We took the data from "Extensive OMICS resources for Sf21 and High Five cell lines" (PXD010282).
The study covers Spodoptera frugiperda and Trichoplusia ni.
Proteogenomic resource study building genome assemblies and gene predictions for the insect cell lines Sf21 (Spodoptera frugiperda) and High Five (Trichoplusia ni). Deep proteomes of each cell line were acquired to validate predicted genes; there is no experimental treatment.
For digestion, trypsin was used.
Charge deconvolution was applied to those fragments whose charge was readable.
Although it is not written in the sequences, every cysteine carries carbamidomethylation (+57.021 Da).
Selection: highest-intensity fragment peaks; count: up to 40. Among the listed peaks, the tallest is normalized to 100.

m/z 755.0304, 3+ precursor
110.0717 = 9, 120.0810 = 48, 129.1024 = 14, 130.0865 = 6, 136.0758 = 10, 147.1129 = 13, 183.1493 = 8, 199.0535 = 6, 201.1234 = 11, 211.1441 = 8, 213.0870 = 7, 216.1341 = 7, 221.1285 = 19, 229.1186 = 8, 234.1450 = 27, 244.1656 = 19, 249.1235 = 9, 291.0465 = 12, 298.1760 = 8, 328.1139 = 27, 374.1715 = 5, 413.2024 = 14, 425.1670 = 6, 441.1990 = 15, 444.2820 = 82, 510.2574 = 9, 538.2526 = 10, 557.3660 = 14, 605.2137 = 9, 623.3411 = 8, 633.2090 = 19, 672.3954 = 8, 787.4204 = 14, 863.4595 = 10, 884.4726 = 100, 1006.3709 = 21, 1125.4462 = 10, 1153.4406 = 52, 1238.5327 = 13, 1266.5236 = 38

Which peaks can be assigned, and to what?
y1 (147.1129) | y2 (234.1450) | y4 (444.2820) | y5 (557.3660) | y6 (672.3954) | y7 (787.4204) | y8 (884.4726) | b5 (633.2090) | b8 (1006.3709) | b9 (1153.4406) | b10 (1266.5236) | y1-H2O (129.1024) | y1-NH3 (130.0865) | y2-H2O (216.1341) | a5 (605.2137) | a9 (1125.4462) | a10 (1238.5327) | int IP-CO (183.1493) | int IS (201.1234) | int IP (211.1441) | int PD (213.0870) | int DI (229.1186) | int PIS (298.1760) | int PDD (328.1139) | int PFE (374.1715) | int IPDD (441.1990) | int PDDIP (538.2526) | immonium H (110.0717) | immonium F (120.0810) | immonium Y (136.0758)

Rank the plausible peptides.
GCYDHPFEFLIPDDIPISK
Match probability: 99%
Lower-ranked matches: -